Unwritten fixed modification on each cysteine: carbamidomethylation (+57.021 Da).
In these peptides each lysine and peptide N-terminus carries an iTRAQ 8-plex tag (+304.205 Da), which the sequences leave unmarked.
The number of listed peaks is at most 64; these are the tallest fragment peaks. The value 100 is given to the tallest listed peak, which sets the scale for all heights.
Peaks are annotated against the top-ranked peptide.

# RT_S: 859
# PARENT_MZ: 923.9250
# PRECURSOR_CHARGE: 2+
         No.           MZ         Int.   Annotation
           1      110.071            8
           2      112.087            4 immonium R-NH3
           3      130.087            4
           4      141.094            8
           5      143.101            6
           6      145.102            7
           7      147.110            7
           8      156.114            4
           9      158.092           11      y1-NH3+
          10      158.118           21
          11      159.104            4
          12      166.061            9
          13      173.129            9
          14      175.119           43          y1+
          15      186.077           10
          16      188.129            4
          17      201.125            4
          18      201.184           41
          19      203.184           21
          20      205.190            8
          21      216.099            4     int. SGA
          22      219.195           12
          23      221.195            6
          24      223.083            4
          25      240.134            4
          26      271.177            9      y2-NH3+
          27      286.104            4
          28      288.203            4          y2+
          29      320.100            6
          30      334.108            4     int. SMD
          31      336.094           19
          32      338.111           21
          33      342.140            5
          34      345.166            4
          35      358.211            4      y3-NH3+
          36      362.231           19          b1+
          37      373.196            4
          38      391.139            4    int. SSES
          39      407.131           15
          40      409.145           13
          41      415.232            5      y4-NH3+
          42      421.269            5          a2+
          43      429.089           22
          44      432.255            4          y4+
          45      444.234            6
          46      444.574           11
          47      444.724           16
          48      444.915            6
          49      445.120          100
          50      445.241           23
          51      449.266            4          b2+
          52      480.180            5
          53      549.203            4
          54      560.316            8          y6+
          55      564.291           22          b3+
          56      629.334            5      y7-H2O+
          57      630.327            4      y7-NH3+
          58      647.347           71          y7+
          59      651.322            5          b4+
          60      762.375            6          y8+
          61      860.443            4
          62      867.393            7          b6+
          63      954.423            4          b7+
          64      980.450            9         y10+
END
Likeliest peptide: GSDSSESMDSGAGSIR, 0.99
Modified residues: only the fixed ones | Monoisotopic mass: 1845.8317 Da | Explained intensity: 35% | Backbone bonds with an ion: 12 of 15 | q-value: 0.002 | Measured neutral mass: 1845.835 Da | Specificity: one end was not made by the enzyme | Stretches of unproven order: S5-E6, G11-A12, G13-S14

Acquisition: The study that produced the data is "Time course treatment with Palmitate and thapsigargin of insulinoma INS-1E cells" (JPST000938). The sample under study is from Rattus rattus. Sample conditions: material: INS-1E insulinoma cells; strain: INS-1E. Proteins were digested with trypsin. Run on LTQ Orbitrap Velos, fragmented with HCD.